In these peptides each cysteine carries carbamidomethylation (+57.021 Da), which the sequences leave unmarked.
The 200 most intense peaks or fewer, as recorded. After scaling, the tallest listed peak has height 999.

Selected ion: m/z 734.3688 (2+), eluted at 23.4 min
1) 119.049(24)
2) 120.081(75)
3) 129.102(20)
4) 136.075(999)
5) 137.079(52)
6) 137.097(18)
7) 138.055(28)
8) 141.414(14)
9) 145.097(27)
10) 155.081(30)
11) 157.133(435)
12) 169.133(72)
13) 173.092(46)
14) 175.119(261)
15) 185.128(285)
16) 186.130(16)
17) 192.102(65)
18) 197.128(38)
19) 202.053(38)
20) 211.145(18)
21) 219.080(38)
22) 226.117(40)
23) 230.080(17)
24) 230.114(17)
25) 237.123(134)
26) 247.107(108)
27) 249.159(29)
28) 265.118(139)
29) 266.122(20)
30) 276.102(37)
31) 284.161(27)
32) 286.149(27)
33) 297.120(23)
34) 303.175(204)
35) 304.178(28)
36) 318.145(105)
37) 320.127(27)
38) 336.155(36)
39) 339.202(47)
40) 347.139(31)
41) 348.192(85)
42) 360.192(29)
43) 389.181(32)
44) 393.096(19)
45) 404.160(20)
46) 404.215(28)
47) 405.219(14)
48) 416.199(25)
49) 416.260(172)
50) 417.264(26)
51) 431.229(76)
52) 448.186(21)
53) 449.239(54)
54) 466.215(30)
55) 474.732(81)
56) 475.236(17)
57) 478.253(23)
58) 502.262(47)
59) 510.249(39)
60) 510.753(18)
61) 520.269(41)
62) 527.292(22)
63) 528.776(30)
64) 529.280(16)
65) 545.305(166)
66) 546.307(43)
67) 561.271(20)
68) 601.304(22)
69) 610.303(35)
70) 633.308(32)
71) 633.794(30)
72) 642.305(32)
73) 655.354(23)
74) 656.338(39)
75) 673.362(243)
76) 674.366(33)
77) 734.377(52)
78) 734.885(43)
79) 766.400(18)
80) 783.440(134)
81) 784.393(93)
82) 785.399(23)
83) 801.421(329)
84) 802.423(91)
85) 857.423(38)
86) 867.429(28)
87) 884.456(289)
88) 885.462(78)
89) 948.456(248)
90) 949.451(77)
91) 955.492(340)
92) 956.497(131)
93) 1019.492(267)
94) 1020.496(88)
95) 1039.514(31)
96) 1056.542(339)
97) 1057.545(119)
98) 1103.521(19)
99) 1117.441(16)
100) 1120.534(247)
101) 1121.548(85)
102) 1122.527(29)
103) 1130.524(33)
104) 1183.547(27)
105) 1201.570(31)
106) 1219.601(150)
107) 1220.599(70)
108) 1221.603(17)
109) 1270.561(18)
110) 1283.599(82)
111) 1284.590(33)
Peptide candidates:
1. ALYTAM(ox)QQELQR (0.99)
Mods: oxidation on M6
Formula: C62H102N18O21S
Precursor error: +2.9 ppm
Matched intensity: 83%
Bonds covered: 10 of 11
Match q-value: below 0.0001
Precursor neutral mass: 1466.723 Da
Order taken from the database: A1-L2
Interpreted peaks: immonium Y 136.075; a2 157.133; y8-CH4SO 955.492; y9-CH4SO 1056.542; y6 801.421; y7-CH4SO 884.456; b2 185.128; y8 1019.492; y1 175.119; y7 948.456; y9 1120.534; y5 673.362; y2 303.175; y3 416.260; y4 545.305; y10-CH4SO 1219.601; int. YT 265.118; int. YT-CO 237.123; y8-CH4SO 13C 956.497; y9-CH4SO 13C 1057.545; int. YT-H2O 247.107; int. YTA-H2O 318.145; y6-NH3 784.393; y6 13C 802.423; y8 13C 1020.496; b3 348.192; y10 1283.599; y7++ 474.732; y7-CH4SO 13C 885.462; y7 13C 949.451; b4-H2O 431.229; y10-CH4SO 13C 1220.599; b4 449.239; immonium Y 13C 137.079; b5-H2O 502.262; int. TA 173.092; y4 13C 546.307; y5-NH3 656.338; y8++ 510.249; int. AM(ox) 219.080; int. M(ox)Q 276.102; int. YTA 336.155; y10-CH4SO++ 610.303; y5 13C 674.366; y10++ 642.305; int. AM(ox)Q 347.139; y10-NH3++ 633.794; y7-NH3++ 466.215; int. TA-H2O 155.081; y2 13C 304.178; int. TAM(ox) 320.127; y2-NH3 286.149; int. TA-CO 145.097; y3 13C 417.264; y6-NH3 13C 785.399; y8-CH4SO++ 478.253; y5-H2O 655.354; y4-H2O 527.292; int. TAM(ox)Q 448.186; int. M(ox)QQ 404.160; int. YT 13C 266.122; y9-NH3 1103.521; y8++ 13C 510.753; y7++ 13C 475.236; y10-CH4SO 13C2 1221.603; b2 13C 186.130

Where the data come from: enzyme=trypsin. Which instrument and fragmentation? Q Exactive and HCD.